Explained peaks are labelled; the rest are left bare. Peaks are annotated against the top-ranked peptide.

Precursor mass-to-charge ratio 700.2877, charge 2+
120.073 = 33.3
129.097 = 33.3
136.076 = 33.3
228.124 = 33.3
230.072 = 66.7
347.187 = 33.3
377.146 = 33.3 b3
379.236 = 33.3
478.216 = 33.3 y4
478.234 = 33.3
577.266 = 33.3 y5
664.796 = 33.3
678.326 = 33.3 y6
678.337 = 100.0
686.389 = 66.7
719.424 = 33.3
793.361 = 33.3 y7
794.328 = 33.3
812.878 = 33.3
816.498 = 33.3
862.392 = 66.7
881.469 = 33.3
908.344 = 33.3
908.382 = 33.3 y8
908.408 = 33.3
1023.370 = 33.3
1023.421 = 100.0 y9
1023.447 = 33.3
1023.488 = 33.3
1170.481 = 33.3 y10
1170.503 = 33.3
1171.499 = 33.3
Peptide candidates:
  NDFDDDTVMGDR (very high)
Theoretical neutral mass: 1398.5358 Da | Share of listed intensity explained: 26% | Backbone bonds with an ion: 7 of 11 | Protein's organism: Chlamydomonas reinhardtii | Precursor neutral mass: 1398.561 Da | Termini: one end was not made by the enzyme | Residues the ladder does not order: N1-D2, M9-R12

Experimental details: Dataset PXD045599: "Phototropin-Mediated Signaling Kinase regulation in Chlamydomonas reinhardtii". The analysed material came from Chlamydomonas reinhardtii. Proteins were subjected to digestion with trypsin. Acquired on TripleTOF 5600.